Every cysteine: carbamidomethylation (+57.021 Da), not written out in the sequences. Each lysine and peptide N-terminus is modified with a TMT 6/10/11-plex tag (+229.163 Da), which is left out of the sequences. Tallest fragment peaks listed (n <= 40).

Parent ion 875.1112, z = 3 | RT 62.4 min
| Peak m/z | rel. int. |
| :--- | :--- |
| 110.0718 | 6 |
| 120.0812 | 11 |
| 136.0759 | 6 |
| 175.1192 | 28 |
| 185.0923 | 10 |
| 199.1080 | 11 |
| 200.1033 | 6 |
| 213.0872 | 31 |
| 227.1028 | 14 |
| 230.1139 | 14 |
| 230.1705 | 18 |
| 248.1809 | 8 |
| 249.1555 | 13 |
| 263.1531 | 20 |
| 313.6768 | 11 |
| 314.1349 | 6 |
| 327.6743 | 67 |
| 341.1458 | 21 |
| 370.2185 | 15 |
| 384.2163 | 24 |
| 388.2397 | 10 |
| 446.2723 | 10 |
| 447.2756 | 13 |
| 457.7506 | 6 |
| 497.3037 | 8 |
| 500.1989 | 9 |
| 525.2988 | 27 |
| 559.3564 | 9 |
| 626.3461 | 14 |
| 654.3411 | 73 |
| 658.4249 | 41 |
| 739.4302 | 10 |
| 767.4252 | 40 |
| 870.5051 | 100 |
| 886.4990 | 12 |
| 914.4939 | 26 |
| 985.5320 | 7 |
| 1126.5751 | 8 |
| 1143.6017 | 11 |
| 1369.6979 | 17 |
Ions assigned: y1 +R 175.12 | y5 559.36 | y6 +V 658.42 | y8 +PD 870.51 | y9 +D 985.53 | y11 +SA 1143.60 | y13 +PE 1369.70 | b2 +GT 388.24 | b3 +H 525.30 | b3++ 263.15 | b4 +E 654.34 | b4++ 327.67 | b5 +I 767.43 | b5++ 384.22 | b6 +F 914.49 | b6++ 457.75 | b8 +PD 1126.58 | a3 497.30 | a4 626.35 | a5 739.43 | a6 886.50 | int PD-CO 185.09 | int PE-CO 199.11 | int PD 213.09 | int PE 227.10 | int PES 314.13 | int PDQ 341.15 | int PESAD 500.20 | imm H 110.07 | imm F 120.08 | whole tag 230.17
Sequences that fit:
- GTHEIFPDQPESADPDVSLLAR 0.99
Molecular formula: C112[13C]4H180N29[15N]O39
Calculated monoisotopic mass: 2622.3129 Da
Mass error: -0.4 ppm
Cleavages seen: 13 of 21
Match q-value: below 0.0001
Organism: Synechococcus elongatus
Observed mass: 2622.312 Da

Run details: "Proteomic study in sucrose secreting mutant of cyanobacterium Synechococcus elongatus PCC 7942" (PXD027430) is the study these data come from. Origin (species): Synechococcus elongatus PCC 7942 = FACHB-805. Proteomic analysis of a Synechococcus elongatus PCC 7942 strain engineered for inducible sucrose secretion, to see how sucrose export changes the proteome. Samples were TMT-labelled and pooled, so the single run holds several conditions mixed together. Recorded for this sample: strain: PCC 7942. Enzyme: trypsin. Measurements were performed with Q Exactive HF as the instrument.